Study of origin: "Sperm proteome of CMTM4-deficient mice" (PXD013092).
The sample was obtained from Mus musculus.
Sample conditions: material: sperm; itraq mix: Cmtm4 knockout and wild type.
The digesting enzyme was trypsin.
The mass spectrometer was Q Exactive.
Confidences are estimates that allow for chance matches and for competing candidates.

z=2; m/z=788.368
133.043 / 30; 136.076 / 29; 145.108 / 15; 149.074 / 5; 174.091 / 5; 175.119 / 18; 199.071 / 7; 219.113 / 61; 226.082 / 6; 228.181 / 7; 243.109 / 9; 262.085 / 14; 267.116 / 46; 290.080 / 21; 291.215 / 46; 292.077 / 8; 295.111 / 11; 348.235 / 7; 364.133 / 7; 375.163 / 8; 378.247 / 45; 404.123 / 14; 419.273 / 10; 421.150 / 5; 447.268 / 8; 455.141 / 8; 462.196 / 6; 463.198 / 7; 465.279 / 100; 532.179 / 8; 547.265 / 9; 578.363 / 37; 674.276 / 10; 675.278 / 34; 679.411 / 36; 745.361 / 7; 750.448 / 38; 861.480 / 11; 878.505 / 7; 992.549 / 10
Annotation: 465.279 = y3 | 291.215 = y1 | 267.116 = a2 | 378.247 = y2 | 750.448 = y6 | 578.363 = y4 | 679.411 = y5 | 133.043 = immonium C(cam) | 136.076 = immonium Y | 290.080 = int(C[Carbamidomethyl]E) | 145.108 = tag ion | 404.123 = int(C[Carbamidomethyl]EN) | 262.085 = int(C[Carbamidomethyl]E-CO) | 295.111 = b2 | 861.480 = y7-NH3 | 992.549 = y8 | 243.109 = int(NQ) | 455.141 = b3 | 292.077 = int(MC[Carbamidomethyl]) | 447.268 = y3-H2O | 532.179 = int(C[Carbamidomethyl]ENQ) | 878.505 = y7
Top candidate: YMC[Carbamidomethyl]ENQATISSK[iTRAQ4plex]
Probability: 99%
Modifications: carbamidomethylation on C3 and an iTRAQ 4-plex tag on K12 | Theoretical neutral mass: 1574.7191 Da | Share of listed intensity explained: 71% | Bonds covered: 10 of 11 | Source protein: Albumin (Alb, P07724)